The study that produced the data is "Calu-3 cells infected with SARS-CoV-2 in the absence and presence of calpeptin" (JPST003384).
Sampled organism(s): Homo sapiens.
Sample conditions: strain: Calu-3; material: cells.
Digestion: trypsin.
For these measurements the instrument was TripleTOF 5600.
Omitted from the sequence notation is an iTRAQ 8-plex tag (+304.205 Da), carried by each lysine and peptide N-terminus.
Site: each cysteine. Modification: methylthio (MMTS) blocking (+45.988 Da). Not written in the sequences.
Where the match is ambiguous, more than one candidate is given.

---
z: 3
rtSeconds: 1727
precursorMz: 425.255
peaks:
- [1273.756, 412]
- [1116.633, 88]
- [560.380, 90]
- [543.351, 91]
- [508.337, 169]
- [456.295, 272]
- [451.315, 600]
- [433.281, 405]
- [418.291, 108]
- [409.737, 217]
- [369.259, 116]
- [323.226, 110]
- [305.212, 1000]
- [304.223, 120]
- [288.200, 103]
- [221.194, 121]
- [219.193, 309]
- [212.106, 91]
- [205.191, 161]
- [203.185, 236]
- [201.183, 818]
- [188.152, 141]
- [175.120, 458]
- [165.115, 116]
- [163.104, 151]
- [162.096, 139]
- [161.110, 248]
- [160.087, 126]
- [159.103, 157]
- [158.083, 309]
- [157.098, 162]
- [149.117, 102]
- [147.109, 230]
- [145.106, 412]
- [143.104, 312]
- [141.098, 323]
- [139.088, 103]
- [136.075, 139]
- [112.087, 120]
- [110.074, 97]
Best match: LREDAPLR
Estimated confidence: 0.90
Next best: none
Chemical formula: C48[13C]7H96N17[15N]O16
Intensity explained: 28%
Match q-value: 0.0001
Source protein: LEM domain-containing protein 2 (LEMD2, Q8NC56)
Location: 68-75
Neutral mass: 1272.743 Da
Stretches of unproven order: R2-D4, A5-P6
Peaks accounted for:
175.120 y1
288.200 y2
456.295 y4
418.291 b1
409.737 b4++
1273.756 precursor
112.087 imm R-NH3
305.212 tag ion